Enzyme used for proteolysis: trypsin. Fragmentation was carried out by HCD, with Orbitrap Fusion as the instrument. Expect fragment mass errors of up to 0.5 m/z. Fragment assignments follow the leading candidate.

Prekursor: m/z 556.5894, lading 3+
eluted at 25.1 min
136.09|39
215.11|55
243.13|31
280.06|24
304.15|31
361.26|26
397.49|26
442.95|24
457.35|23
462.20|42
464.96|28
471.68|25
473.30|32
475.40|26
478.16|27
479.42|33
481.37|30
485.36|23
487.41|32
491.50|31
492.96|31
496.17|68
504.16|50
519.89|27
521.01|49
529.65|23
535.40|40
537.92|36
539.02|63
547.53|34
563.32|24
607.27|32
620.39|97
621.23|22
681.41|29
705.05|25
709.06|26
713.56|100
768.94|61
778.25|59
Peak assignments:
361.26 → y3
462.20 → y4
563.32 → y5
620.39 → y6
713.56 → y13^2
778.25 → y14^2
243.13 → b2
215.11 → a2
621.23 → y6 isotope
Hits:
1. LEGKDDNEM(ox)GTTSVR, probability 99%
Mods: oxidation on M9
Calculated mass: 1666.7468 Da
Error: -0.3 ppm
Explained intensity: 30%
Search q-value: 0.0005
Termini: one end was not made by the enzyme
Residues the ladder does not order: G3-M9, S13-R15